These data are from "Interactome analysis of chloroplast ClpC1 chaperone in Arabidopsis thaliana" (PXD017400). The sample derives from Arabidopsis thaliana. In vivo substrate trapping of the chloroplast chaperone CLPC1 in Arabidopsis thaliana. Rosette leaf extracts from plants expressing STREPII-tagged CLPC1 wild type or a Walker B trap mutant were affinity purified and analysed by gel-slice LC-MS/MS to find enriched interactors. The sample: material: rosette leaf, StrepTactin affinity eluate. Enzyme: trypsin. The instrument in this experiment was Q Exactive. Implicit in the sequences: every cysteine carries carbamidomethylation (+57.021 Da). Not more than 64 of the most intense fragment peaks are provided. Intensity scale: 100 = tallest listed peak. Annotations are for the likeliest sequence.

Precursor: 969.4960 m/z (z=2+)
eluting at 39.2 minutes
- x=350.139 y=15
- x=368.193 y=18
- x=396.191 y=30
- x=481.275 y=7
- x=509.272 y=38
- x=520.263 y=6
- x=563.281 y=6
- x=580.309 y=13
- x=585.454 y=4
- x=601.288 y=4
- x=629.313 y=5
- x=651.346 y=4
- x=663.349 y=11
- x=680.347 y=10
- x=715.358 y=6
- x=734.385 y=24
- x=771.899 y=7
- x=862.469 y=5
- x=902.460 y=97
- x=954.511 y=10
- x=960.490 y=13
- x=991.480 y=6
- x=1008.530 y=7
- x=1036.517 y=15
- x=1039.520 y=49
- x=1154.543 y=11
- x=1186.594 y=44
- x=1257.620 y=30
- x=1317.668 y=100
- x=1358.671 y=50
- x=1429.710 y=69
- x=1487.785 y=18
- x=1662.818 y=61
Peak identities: 563.281 y5, 902.460 y8 +PEL, 1039.520 y9 +H, 520.263 y9^2, 1186.594 y10 +F, 1257.620 y11 +A, 629.313 y11^2, 1358.671 y12 +T, 1429.710 y13 +A, 715.358 y13^2, 771.899 y14^2 +L, 396.191 b4, 509.272 b5 +L, 580.309 b6 +A, 1036.517 b10, 1662.818 b16, 663.349 b7-H2O, 734.385 b8-H2O, 368.193 a4, 481.275 a5, 1008.530 a10, 960.490 parent-H2O^2
Shortlist:
1) (-17.03)-QGNLLATAFHPELTADTR: secure
Modified residues: cyclisation to pyroglutamate on the N-terminus; Theoretical neutral mass: 1936.9643 Da; Intensity explained: 77%; Backbone bonds with an ion: 9 of 17; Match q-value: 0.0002; Source protein: Probable pyridoxal 5'-phosphate synthase subunit PDX2 (PDX2, Q8LAD0); Location: 193-210; Organism: Arabidopsis thaliana; Measured neutral mass: 1936.977 Da